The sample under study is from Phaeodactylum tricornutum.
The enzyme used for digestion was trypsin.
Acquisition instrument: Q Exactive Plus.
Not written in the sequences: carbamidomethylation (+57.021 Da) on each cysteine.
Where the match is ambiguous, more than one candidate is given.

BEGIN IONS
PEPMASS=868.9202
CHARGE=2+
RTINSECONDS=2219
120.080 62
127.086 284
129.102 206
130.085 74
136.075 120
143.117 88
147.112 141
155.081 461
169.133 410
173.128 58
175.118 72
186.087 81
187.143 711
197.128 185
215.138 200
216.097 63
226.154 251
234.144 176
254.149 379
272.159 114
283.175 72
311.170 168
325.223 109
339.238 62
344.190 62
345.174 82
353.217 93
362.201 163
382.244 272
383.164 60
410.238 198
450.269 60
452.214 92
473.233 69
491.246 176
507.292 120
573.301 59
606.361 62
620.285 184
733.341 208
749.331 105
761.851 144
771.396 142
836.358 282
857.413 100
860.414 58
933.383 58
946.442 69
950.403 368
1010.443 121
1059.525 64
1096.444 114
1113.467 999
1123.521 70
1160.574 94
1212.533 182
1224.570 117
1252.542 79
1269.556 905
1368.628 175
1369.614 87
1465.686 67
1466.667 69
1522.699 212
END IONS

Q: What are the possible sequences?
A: TLGPVGVYNSEEEQSK (very high)

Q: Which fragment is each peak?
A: 127.086 internal-GP-CO; 129.102 y1-H2O; 130.085 y1-NH3; 136.075 Imm-Y; 147.112 y1; 155.081 internal-GP; 187.143 a2; 197.128 b2-H2O; 215.138 b2; 216.097 internal-QS; 234.144 y2; 254.149 b3-H2O; 272.159 b3; 311.170 internal-GPVG; 344.190 y3-H2O; 345.174 y3-NH3; 353.217 internal-PVGV; 362.201 y3; 450.269 b5-H2O; 473.233 y4-H2O; 491.246 y4; 507.292 b6-H2O; 606.361 b7-H2O; 620.285 y5; 733.341 y13^2+; 749.331 y6; 761.851 y14^2+; 836.358 y7; 933.383 y8-NH3; 950.403 y8; 1096.444 y9-NH3; 1113.467 y9; 1212.533 y10; 1269.556 y11; 1368.628 y12; 1465.686 y13; 1522.699 y14

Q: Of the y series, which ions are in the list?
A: y1, y2, y3, y4, y5, y6, y7, y8, y9, y10, y11, y12, y13 and y14.

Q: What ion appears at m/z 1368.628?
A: Ion y12 is the peak at m/z 1368.628: the last 12 residues (VGVYNSEEEQSK), charge 1+.

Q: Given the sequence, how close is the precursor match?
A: Theoretical m/z = 868.9205, thus error = -0.4 ppm.